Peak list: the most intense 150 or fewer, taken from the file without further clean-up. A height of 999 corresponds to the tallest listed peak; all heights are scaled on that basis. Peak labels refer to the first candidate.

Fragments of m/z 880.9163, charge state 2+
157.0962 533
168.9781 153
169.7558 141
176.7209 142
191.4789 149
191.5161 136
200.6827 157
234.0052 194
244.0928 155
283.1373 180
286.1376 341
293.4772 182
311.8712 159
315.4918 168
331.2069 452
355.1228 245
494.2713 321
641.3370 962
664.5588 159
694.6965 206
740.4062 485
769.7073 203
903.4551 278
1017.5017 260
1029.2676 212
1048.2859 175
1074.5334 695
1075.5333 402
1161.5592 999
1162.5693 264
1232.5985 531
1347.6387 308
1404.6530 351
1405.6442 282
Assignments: 331.2069 -> y3 +GVR, 494.2713 -> y4 +Y, 641.3370 -> y5 +F, 740.4062 -> y6 +V, 903.4551 -> y7 +Y, 1017.5017 -> y8 +N, 1074.5334 -> y9 +G, 1161.5592 -> y10 +S, 1232.5985 -> y11 +A, 1347.6387 -> y12 +D, 157.0962 -> internal GV, 1075.5333 -> y9 isotope, 1162.5693 -> y10 isotope
Candidate: VEANDASGNYVFYGVR [99%]
Mods: none; Formula: C78H113N21O26; Theoretical neutral mass: 1759.8166 Da; Mass error: +0.8 ppm; Intensity explained: 61%; Backbone bonds with an ion: 10 of 15; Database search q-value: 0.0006; Neutral mass: 1759.818 Da

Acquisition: The peptides result from digestion with trypsin. Spectra were recorded on Orbitrap Fusion Lumos using HCD fragmentation.